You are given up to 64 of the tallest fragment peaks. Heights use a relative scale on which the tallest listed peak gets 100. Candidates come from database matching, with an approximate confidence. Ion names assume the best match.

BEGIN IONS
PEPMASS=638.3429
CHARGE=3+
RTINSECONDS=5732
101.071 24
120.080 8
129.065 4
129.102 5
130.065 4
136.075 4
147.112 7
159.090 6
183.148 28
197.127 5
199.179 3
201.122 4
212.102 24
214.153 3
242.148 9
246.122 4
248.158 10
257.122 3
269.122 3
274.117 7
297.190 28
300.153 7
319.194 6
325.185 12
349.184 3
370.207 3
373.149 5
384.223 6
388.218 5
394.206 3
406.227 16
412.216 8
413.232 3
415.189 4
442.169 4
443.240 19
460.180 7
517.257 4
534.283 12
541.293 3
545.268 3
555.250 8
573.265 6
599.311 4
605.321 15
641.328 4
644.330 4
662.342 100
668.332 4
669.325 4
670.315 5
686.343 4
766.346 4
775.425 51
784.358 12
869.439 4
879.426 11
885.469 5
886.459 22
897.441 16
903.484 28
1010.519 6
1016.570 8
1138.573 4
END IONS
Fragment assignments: 147.112 -> y1, 248.158 -> y2, 319.194 -> y3, 406.227 -> y4, 534.283 -> y5, 605.321 -> y6, 662.342 -> y7, 775.425 -> y8, 388.218 -> y8 2+, 903.484 -> y9, 1016.570 -> y10, 212.102 -> b3, 325.185 -> b4, 412.216 -> b5, 669.325 -> b7, 784.358 -> b8, 897.441 -> b9, 1010.519 -> b10, 1138.573 -> b11, 129.102 -> y1-H2O, 517.257 -> y5-NH3, 644.330 -> y7-H2O, 885.469 -> y9-H2O, 886.459 -> y9-NH3, 443.240 -> y9-H2O 2+, 394.206 -> b5-H2O, 766.346 -> b8-H2O, 879.426 -> b9-H2O, 297.190 -> a4, 384.223 -> a5, 129.065 -> internal GA, 201.122 -> internal IS, 214.153 -> internal IQ-CO, 242.148 -> internal IQ, 246.122 -> internal SW-CO, 257.122 -> internal GAQ, 274.117 -> internal SW, 300.153 -> internal ADL, 370.207 -> internal QLGA, 373.149 -> internal WAD, 460.180 -> internal SWAD, 670.315 -> internal PISWAD, 101.071 -> immonium Q, 159.090 -> immonium W
Rank 1: GGPISWADLIQLGAQSATK
Chance of being right: 0.99
Mods: none
Calculated mass: 1912.0054 Da
Precursor error: +0.8 ppm
Neutral mass: 1912.007 Da
Order taken from the database: G1-P3, W6-A7

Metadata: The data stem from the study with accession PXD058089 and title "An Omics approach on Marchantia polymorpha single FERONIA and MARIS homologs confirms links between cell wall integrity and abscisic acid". Source organism: Marchantia polymorpha. The sample: run type: fraction series; material: thallus with rhizoids; pooled conditions: Tak-1, Tak-2, Mpfer-1, Mpmri-1; extract: strong cation exchange fractionation; fraction: SCX fraction 7. Enzymatic digestion was performed using trypsin. Fragmentation by HCD; spectra measured on Q Exactive Plus.